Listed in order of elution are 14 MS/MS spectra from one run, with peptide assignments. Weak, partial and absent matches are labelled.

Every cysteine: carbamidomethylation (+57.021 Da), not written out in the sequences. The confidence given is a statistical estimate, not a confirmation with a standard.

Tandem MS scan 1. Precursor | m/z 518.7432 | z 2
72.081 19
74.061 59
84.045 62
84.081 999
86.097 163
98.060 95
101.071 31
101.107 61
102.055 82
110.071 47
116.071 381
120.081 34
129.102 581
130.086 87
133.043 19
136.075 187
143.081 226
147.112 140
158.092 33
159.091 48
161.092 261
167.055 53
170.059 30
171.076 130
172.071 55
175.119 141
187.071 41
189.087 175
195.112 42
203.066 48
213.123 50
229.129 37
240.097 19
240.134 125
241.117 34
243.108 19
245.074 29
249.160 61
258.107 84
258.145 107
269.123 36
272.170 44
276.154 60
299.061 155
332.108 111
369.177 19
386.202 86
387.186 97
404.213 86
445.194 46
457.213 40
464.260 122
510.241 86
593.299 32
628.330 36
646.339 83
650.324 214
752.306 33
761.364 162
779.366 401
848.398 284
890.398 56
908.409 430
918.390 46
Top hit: not identified
Part of the spectrum fits: KEEGEAFAR, 2+, precursor 518.76. Ions: 175.119 -> y1, 258.145 -> b2, 387.186 -> b3, 464.260 -> y4, 650.324 -> y6, 779.366 -> y7, 908.409 -> y8

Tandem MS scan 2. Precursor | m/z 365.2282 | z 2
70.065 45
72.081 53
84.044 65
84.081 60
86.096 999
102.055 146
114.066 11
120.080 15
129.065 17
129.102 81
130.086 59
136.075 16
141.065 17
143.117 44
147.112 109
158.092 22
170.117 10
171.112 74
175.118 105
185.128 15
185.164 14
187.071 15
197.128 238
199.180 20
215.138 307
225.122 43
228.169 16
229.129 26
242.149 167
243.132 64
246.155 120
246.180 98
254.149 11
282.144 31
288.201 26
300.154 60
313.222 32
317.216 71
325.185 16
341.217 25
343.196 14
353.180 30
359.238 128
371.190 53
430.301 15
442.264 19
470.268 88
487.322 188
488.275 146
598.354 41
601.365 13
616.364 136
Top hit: LEGLAVK (high, 95%)
Share of listed intensity explained: 72%
Backbone bonds with an ion: 6 of 6
Protein match: CAP1_2 (MEDL_35363, A0A8S3SJS5)
Order not fixed by the main ion series: none
Annotation: 147.112 -> y1, 246.180 -> y2, 317.216 -> y3, 430.301 -> y4, 487.322 -> y5, 616.364 -> y6, 243.132 -> b2, 300.154 -> b3, 129.102 -> y1-H2O, 130.086 -> y1-NH3, 228.169 -> y2-H2O, 598.354 -> y6-H2O, 225.122 -> b2-H2O, 282.144 -> b3-H2O, 215.138 -> a2, 143.117 -> int GL-CO, 171.112 -> int GL, 185.128 -> int LA, 187.071 -> int EG, 242.149 -> int GLA, 341.217 -> int GLAV, 371.190 -> int EGLA, 72.081 -> V immonium, 84.044 -> E-H2O immonium, 84.081 -> K-NH3 immonium, 86.096 -> L/I immonium, 102.055 -> E immonium

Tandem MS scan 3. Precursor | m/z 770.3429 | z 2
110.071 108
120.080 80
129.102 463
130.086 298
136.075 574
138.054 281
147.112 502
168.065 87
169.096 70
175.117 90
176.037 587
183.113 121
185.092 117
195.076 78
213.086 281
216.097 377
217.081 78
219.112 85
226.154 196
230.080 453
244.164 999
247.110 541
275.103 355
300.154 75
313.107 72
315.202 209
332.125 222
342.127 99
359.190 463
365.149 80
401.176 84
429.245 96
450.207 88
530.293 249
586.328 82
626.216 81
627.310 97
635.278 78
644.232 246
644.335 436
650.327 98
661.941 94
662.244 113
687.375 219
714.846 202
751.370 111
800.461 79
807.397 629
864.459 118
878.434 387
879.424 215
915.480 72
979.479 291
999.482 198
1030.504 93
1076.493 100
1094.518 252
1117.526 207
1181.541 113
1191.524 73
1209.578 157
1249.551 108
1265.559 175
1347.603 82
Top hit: unidentified

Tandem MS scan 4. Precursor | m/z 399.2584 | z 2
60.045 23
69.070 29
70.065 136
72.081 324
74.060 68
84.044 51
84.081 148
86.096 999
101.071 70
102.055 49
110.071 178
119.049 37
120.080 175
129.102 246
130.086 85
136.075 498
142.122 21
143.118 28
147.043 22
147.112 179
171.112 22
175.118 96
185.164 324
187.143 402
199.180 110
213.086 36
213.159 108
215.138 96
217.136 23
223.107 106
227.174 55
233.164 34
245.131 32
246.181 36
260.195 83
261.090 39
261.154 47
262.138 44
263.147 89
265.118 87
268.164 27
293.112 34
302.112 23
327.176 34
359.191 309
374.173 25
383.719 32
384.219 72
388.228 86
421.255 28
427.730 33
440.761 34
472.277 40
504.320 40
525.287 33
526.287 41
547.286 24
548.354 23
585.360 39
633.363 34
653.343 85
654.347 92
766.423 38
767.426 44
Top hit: VILLPDK (moderate, 80%)
Annotation: 147.112 -> y1, 262.138 -> y2, 359.191 -> y3, 472.277 -> y4, 585.360 -> y5, 213.159 -> b2, 129.102 -> y1-H2O, 130.086 -> y1-NH3, 185.164 -> a2, 70.065 -> P immonium, 72.081 -> V immonium, 84.081 -> K-NH3 immonium, 86.096 -> L/I immonium

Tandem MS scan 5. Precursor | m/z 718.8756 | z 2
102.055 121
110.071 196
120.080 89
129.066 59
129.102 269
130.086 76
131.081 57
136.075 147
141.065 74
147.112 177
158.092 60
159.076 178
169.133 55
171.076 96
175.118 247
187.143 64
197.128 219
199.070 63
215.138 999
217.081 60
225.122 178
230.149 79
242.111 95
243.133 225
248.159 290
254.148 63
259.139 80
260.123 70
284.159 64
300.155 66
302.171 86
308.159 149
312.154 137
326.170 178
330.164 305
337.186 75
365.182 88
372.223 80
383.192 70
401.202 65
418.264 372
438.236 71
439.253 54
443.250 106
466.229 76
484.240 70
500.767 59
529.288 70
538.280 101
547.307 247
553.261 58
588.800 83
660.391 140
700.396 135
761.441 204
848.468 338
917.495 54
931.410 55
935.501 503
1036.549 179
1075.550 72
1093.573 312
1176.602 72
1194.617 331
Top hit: unidentified

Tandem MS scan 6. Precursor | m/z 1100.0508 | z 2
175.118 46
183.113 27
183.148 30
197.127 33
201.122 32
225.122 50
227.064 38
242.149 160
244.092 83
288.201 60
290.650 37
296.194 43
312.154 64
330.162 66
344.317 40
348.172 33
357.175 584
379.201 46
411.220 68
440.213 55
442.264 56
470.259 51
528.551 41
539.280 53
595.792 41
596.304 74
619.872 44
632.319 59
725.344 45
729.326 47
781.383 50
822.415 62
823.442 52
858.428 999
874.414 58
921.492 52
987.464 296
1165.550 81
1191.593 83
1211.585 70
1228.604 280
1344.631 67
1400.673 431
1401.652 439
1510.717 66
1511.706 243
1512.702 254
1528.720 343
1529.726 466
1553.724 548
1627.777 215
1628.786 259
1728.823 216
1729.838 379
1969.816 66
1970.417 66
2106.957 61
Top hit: LQDITVQGDQIEPETNEIR selected as M+1 (high, 90%)
Share of listed intensity explained: 70%
Backbone bonds with an ion: 11 of 18
Order not fixed by the main ion series: L1-Q2, G8-D9, Q10-I11, P13-E17
Annotation: 175.118 -> y1, 288.201 -> y2, 858.428 -> y7, 987.464 -> y8, 1228.604 -> y10, 1400.673 -> y12, 1528.720 -> y13, 1627.777 -> y14, 1728.823 -> y15, 242.149 -> b2, 357.175 -> b3, 470.259 -> b4, 1211.585 -> y10-NH3, 1510.717 -> y13-H2O, 1511.706 -> y13-NH3, 225.122 -> b2-NH3, 442.264 -> a4, 183.113 -> int TV-H2O, 201.122 -> int TV, 244.092 -> int QD, 312.154 -> int DIT-H2O, 330.162 -> int DIT, 1512.702 -> y13-NH3 M+1, 1529.726 -> y13 M+1, 1628.786 -> y14 M+1, 1729.838 -> y15 M+1

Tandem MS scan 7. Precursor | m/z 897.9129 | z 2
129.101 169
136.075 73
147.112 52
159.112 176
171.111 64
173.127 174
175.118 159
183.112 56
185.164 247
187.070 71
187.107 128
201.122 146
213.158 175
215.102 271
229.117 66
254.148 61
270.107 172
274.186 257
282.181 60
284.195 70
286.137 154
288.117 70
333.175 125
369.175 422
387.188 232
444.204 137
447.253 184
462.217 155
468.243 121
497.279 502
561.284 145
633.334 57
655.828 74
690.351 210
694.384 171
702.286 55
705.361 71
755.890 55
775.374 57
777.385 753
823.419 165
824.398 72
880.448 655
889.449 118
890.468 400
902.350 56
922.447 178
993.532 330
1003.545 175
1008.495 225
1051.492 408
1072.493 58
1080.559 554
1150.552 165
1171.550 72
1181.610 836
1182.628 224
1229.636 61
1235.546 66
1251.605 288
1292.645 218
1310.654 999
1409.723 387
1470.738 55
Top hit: no reliable match
Part of the spectrum fits: VDATVETSLGEKYEVR, 2+, precursor 898.45. Ions: 175.118 -> y1, 215.102 -> b2, 274.186 -> y2, 286.137 -> b3, 387.188 -> b4, 694.384 -> y5, 880.448 -> y7, 993.532 -> y8, 1181.610 -> y10, 1310.654 -> y11, 1409.723 -> y12

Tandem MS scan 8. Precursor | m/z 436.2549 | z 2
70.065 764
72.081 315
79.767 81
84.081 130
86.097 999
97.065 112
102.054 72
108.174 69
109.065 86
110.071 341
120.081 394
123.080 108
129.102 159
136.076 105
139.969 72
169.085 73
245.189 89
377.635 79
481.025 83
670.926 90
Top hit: no peptide assigned

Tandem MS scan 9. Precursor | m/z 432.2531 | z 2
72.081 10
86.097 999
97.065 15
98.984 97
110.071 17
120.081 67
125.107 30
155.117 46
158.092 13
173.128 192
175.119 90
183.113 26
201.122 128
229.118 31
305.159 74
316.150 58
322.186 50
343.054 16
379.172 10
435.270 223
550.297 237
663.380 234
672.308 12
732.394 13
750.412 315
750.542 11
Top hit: LSLDIFR (low, 50%); ISLDLFR (low, 50%)
Annotation (first sequence): 175.119 -> y1, 322.186 -> y2, 435.270 -> y3, 550.297 -> y4, 663.380 -> y5, 750.412 -> y6, 201.122 -> b2, 158.092 -> y1-NH3, 305.159 -> y2-NH3, 183.113 -> b2-H2O, 173.128 -> a2, 229.118 -> int LD, 316.150 -> int SLD, 86.097 -> L/I immonium, 120.081 -> F immonium

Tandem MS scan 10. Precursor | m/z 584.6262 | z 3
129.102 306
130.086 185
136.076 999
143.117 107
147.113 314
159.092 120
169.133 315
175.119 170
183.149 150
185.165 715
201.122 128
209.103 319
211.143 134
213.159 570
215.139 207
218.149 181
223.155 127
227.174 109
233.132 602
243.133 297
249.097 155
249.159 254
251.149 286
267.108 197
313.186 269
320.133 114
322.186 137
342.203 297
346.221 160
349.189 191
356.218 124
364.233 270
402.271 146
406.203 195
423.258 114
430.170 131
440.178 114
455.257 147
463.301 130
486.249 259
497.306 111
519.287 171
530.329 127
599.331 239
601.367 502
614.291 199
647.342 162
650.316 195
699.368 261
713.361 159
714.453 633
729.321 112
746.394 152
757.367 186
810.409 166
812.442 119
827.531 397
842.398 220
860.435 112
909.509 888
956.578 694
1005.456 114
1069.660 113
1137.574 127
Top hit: unassigned
Part of the spectrum fits: VLEILAQIAAK, 2+, precursor 584.87. Ions: 147.113 -> y1, 213.159 -> b2, 218.149 -> y2, 342.203 -> b3, 402.271 -> y4, 530.329 -> y5, 601.367 -> y6, 714.453 -> y7, 827.531 -> y8, 956.578 -> y9, 1069.660 -> y10

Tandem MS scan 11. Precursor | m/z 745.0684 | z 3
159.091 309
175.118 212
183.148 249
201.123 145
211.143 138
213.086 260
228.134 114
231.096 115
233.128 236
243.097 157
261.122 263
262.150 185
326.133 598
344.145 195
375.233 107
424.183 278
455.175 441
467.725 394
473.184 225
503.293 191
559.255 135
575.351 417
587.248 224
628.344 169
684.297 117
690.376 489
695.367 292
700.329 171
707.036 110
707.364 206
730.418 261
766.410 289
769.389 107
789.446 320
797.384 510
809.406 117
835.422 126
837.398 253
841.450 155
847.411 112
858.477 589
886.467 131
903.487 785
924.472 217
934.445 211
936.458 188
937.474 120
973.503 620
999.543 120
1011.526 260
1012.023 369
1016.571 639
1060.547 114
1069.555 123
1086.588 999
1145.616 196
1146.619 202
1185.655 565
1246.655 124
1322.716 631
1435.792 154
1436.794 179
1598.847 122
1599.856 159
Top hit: none found

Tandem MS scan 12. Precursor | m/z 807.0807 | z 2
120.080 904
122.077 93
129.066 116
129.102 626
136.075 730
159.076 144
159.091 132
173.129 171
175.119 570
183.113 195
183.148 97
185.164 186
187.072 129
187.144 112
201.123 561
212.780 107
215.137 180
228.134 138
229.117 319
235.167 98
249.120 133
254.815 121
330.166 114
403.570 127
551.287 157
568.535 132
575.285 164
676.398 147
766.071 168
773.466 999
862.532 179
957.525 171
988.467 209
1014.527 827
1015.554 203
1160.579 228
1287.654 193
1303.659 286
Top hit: no reliable match

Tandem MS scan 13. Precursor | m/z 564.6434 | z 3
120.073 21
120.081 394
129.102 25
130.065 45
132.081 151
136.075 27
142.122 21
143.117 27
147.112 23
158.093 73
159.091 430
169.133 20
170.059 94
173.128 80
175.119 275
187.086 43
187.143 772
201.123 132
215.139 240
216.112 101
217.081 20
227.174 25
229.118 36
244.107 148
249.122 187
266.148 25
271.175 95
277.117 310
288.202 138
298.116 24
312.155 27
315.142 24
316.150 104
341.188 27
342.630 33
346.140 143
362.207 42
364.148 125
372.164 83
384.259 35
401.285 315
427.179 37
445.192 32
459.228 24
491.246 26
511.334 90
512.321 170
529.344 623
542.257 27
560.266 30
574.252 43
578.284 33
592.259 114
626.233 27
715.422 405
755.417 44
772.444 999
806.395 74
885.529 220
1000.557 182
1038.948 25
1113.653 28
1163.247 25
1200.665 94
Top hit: unidentified

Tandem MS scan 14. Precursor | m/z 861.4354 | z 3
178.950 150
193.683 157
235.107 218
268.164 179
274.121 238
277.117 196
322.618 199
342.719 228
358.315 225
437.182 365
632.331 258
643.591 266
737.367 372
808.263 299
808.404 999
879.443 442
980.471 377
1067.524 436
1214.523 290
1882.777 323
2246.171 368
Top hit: unknown

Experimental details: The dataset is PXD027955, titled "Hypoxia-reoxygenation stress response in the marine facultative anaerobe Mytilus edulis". The sample was taken from Mytilus edulis. Experimental condition: material: digestive gland mitochondria; extract: phosphoprotein enrichment; treatment: hypoxia-reoxygenation (10 min anoxia, 15 min reoxygenation). Proteolysis was carried out with trypsin. Acquisition instrument: Q Exactive.